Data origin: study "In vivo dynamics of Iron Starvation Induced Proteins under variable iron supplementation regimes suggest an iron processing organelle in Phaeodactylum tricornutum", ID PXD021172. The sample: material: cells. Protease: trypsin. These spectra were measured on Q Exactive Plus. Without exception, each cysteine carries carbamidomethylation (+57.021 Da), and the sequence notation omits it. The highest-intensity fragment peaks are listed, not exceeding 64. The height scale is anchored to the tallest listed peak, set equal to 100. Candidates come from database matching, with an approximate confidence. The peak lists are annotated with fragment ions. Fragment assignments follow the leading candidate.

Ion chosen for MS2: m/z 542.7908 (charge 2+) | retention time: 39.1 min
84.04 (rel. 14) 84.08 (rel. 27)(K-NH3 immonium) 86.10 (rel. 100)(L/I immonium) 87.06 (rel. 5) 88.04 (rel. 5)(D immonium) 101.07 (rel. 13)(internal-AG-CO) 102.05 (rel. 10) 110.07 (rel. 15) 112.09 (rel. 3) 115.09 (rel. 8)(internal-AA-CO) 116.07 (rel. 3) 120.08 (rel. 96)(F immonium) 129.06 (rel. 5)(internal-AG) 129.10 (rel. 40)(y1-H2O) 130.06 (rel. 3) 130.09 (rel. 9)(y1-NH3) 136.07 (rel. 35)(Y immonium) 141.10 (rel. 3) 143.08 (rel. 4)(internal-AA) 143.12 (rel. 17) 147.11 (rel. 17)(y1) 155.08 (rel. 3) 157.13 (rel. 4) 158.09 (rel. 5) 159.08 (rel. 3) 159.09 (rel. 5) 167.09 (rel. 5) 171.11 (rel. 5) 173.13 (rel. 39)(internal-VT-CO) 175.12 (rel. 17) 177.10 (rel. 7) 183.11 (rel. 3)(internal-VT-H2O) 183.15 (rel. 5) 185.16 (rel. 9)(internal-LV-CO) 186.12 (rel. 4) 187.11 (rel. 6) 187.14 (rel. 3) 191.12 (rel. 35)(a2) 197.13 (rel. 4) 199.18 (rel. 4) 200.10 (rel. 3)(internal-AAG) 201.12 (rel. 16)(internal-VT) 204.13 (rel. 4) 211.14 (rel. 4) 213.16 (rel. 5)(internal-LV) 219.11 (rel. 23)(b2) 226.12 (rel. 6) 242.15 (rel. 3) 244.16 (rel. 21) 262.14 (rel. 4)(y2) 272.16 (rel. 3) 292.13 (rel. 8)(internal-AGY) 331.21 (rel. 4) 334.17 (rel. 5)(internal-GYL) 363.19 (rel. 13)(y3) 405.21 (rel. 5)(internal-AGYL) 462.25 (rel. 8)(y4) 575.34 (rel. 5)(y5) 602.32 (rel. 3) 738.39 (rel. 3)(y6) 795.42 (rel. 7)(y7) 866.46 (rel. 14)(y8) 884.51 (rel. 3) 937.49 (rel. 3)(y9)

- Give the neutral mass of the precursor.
  Mass (neutral) 1083.567 Da, computed as (m/z − 1.00728) × 2.

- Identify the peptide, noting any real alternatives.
  FAAGYLVTDK (high, 90%)

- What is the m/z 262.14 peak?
  That peak, m/z 262.14, is y2: the last 2 residues (DK), charge 1+.